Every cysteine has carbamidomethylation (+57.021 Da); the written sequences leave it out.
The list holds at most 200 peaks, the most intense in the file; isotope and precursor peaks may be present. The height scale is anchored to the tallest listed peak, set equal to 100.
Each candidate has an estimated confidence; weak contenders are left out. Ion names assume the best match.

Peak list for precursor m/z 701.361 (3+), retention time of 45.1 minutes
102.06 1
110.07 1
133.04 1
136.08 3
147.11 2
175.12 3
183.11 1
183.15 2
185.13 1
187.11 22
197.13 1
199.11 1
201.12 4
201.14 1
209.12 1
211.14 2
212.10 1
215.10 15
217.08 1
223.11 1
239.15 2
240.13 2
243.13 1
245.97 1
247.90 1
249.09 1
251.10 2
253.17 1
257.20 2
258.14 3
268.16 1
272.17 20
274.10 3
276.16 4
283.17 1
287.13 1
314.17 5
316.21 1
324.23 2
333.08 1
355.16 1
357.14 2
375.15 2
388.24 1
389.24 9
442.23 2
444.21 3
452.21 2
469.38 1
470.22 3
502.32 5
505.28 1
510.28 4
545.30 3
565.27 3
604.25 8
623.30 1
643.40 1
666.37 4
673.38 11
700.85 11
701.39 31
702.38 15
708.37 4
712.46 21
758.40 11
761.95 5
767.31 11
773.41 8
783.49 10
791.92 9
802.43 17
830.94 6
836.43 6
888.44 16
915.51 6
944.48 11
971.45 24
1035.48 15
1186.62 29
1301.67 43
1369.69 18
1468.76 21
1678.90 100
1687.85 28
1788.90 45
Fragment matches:
147.11  y(1)
276.16  y(2)
389.24  y(3)
502.32  y(4)
712.46  y(6)
783.49  y(7)
1301.67  y(11)
758.40  y(13)++
1687.85  y(15)
1788.90  y(16)
944.48  y(17)++
215.10  b(2)
314.17  b(3)
258.14  y(2)-H2O
187.11  a(2)
274.10  int. TGD
324.23  int. PII
375.15  int. TGDT
102.06  immonium E
133.04  immonium C(cam)
Top hit: DVVTGDTLCDDKAPIILEK
Certainty: confident
Modified residues: only the fixed ones; Elemental formula: C90H152N22O33S; Theoretical neutral mass: 2101.0613 Da; Intensity explained: 35%; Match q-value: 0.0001; Measured neutral mass: 2101.061 Da
Likely also present: EVTM[+15.9949]AEYNATPLVYLQSPDRHPTR (4+), giving y(1) 175.12, y(5) 666.37, y(11) 1369.69, y(12) 1468.76, y(14) 1678.90

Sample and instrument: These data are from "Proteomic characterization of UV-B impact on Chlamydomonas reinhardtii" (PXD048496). The sample under study is from Chlamydomonas reinhardtii. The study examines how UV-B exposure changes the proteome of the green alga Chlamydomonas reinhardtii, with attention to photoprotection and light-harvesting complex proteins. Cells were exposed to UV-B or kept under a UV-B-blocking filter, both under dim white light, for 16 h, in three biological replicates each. The sample: material: cells, membrane-enriched pellet; treatment: control (UV-B blocked); time: 16 h; medium: High Salt Medium. Digestion of the proteins employed trypsin. Which instrument? Q Exactive HF.